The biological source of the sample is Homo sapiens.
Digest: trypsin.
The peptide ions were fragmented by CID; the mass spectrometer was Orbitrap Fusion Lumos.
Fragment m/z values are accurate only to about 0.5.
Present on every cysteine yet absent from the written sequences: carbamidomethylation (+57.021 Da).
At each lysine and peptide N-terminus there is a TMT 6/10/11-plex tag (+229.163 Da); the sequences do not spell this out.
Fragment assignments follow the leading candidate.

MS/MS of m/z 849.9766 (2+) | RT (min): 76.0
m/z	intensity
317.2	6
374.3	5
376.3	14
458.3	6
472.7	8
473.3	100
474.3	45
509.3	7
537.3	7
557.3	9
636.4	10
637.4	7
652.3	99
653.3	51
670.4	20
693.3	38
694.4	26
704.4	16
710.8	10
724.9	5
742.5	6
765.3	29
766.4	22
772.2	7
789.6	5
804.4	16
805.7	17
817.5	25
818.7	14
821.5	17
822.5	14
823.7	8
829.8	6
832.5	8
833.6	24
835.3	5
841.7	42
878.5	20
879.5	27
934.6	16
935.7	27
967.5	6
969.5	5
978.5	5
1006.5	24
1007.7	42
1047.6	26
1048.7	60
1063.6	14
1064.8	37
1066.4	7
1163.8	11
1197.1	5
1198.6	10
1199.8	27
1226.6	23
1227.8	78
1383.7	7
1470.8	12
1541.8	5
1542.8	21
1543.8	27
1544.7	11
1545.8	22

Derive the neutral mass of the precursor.
1697.939 Da, where the mass equals 2 times (m/z − 1.00728).

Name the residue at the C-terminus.
Lysine, i.e. K.

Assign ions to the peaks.
376.3  y1
473.3  y2
636.4  y3
693.3  y4
821.5  y5
934.6  y6
1047.6  y7
317.2  b1
374.3  b2
537.3  b3
652.3  b4
765.3  b5
878.5  b6
1006.5  b7
1063.6  b8
1226.6  b9
804.4  y5-NH3
509.3  a3
978.5  a7
1198.6  a9
653.3  b4 isotope

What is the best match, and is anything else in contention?
SGYDILQGYPK (near certain, 99%)

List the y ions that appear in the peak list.
y1, y2, y3, y4, y5, y6 and y7.

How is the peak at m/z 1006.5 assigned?
The peak at m/z 1006.5 belongs to b7, i.e. the first 7 residues (SGYDILQ), charge 1+.

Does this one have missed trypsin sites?
Zero missed sites.